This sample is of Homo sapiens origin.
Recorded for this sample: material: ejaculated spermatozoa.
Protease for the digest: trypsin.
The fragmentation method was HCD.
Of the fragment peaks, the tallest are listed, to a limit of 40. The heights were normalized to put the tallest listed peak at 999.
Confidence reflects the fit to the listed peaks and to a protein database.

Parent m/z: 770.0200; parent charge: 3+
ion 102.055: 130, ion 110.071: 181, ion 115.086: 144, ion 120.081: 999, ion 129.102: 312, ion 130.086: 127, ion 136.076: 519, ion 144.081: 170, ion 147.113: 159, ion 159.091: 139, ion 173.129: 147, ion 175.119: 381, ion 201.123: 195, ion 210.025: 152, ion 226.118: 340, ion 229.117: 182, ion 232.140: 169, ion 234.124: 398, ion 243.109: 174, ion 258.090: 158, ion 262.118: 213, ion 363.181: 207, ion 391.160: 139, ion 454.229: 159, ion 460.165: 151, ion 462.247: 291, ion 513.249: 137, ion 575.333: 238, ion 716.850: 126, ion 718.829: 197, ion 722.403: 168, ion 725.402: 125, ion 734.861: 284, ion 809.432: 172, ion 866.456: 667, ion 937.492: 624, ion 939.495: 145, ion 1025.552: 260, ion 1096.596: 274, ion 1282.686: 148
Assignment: NGAGC[+57.0215]PC[+57.0215]PQ[+0.9840]LDSLAGSFLVMGR
Confidence: 0.75
Other possibilities: N[+0.9840]GAGC[+57.0215]PC[+57.0215]PQLDSLAGSFLVMGR (0.15); NGAGC[+57.0215]PC[+57.0215]PQLDSLAGSFLVMGR picked at isotope +1 (0.10)
Source protein: Secreted frizzled-related protein 5 (SFRP5, Q5T4F7); Observed mass: 2307.038 Da
Ions assigned, taking the likeliest candidate: imm(F) = 120.081, y8 = 866.456, y9 = 937.492, y1 = 175.119, y4 = 462.247, y5 = 575.333, y3 = 363.181, SL internal = 201.123, LD internal = 229.117, b3 = 243.109, y7 = 809.432, y2 = 232.140, y6 = 722.403, C[+57.0215]P internal = 258.090, b5 = 460.165, SL-28 internal = 173.129